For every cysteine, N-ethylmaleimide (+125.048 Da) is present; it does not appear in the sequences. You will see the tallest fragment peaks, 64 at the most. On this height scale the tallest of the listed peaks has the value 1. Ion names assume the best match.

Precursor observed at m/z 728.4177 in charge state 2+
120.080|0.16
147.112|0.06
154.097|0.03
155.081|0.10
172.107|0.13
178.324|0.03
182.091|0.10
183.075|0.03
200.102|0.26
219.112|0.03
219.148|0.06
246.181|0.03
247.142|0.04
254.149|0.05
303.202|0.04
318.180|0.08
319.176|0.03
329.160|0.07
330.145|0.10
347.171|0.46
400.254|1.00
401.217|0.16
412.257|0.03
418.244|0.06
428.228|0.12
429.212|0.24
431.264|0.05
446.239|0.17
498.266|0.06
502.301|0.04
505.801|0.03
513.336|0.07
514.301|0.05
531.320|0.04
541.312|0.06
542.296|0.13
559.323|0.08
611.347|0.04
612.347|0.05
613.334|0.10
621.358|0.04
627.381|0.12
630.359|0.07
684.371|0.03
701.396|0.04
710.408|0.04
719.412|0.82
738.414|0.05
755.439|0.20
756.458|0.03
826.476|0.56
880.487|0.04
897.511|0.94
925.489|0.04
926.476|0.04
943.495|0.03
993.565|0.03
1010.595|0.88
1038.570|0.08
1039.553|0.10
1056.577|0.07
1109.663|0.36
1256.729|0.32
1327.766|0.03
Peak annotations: 147.112 is y1; 246.181 is y2; 303.202 is y3; 400.254 is y4; 513.336 is y5; 627.381 is y6; 755.439 is y7; 826.476 is y8; 897.511 is y9; 1010.595 is y10; 505.801 is y10++; 1109.663 is y11; 1256.729 is y12; 1327.766 is y13; 200.102 is b2; 347.171 is b3; 446.239 is b4; 559.323 is b5; 630.359 is b6; 701.396 is b7; 943.495 is b9; 1056.577 is b10; 738.414 is y7-NH3; 880.487 is y9-NH3; 993.565 is y10-NH3; 182.091 is b2-H2O; 183.075 is b2-NH3; 329.160 is b3-H2O; 330.145 is b3-NH3; 428.228 is b4-H2O; 429.212 is b4-NH3; 541.312 is b5-H2O; 542.296 is b5-NH3; 612.347 is b6-H2O; 613.334 is b6-NH3; 684.371 is b7-NH3; 925.489 is b9-H2O; 926.476 is b9-NH3; 1038.570 is b10-H2O; 1039.553 is b10-NH3; 172.107 is a2; 319.176 is a3; 418.244 is a4; 719.412 is parent-H2O++; 155.081 is internal PG; 219.112 is internal AF; 219.148 is internal FV-CO; 247.142 is internal FV; 254.149 is internal PGV; 318.180 is internal AFV; 431.264 is internal AFVL; 120.080 is imm(F)
Call: QAFVLAAQNIPGVK - 0.99
Modifications: none
Error: -2.5 ppm
Bonds covered: 13 of 13
Order not fixed by the main ion series: none

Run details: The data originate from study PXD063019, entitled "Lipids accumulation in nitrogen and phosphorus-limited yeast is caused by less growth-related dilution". The study covers Yarrowia lipolytica and Rhodotorula toruloides. Conditions of this sample: strain: IFO0880; material: cells; method: label-free data-dependent acquisition, Orbitrap Fusion Lumos. Digestion enzyme: trypsin. Peptide fragmentation: HCD.